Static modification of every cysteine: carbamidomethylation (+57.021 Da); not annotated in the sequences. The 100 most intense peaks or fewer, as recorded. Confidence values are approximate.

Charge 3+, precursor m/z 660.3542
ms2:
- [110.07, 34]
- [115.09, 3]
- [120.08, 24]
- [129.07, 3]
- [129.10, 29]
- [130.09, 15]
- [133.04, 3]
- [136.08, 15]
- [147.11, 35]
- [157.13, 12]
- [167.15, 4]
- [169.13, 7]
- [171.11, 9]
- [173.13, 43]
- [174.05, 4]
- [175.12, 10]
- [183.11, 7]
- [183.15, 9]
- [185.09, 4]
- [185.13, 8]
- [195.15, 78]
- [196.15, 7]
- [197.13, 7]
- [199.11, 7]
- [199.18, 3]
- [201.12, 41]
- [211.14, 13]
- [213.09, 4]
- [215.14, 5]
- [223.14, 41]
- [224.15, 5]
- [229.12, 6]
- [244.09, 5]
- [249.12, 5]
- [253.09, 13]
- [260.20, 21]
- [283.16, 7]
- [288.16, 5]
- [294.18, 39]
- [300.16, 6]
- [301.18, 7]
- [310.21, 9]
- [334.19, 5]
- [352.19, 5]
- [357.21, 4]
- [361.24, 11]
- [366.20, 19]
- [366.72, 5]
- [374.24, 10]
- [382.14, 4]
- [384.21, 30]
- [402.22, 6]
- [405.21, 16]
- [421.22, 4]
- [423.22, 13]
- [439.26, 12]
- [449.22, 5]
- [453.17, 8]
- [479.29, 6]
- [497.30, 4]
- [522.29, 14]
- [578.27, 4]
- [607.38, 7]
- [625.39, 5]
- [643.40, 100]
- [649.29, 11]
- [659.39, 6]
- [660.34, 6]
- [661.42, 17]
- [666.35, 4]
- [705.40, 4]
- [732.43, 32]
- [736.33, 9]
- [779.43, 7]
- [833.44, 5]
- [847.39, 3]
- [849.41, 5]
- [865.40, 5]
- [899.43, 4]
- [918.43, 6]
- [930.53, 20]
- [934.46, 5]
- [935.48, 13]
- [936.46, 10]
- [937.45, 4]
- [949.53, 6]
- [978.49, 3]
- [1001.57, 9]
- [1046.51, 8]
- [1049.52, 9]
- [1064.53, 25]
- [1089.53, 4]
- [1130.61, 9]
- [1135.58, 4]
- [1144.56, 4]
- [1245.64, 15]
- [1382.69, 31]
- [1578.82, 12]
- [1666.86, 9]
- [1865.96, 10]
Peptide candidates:
#1 ISLSPVHDEAPTPLVEFK	0.99
Monoisotopic mass: 1978.0411 Da; Bond coverage: 13 of 17; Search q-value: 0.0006; Protein match: Protein spinster-like isoform X1 (LOC118269028, A0A9R0E4G2); Position in protein: 423-440; Organism: Spodoptera frugiperda; Observed mass: 1978.041 Da; Stretches of unproven order: L3-S4, P5-V6, P11-T12, P13-L14
Ions assigned: y1 at 147.11; y2 at 294.18; y3 at 423.22; y4 at 522.29; y6 at 732.43; y6^2 at 366.72; y8 at 930.53; y9 at 1001.57; y10 at 1130.61; y11 at 1245.64; y12 at 1382.69; y14 at 1578.82; y17 at 1865.96; b2 at 201.12; b9 at 978.49; b10 at 1049.52; y1-H2O at 129.10; y1-NH3 at 130.09; y3-H2O at 405.21; b2-H2O at 183.11; a2 at 173.13; SLS internal at 288.16; PLV internal at 310.21; PVH internal at 334.19; HDE internal at 382.14; SPVH internal at 421.22; PLVE internal at 439.26; HDEA internal at 453.17; PVHDEA internal at 649.29; immonium H at 110.07; immonium F at 120.08

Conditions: Organisms in this study: Spodoptera frugiperda and Trichoplusia ni. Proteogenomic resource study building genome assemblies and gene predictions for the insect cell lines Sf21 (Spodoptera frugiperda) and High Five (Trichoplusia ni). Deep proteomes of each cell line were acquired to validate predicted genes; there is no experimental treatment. enzyme=trypsin. Fragments with a clear isotope pattern were recalculated as singly charged ions.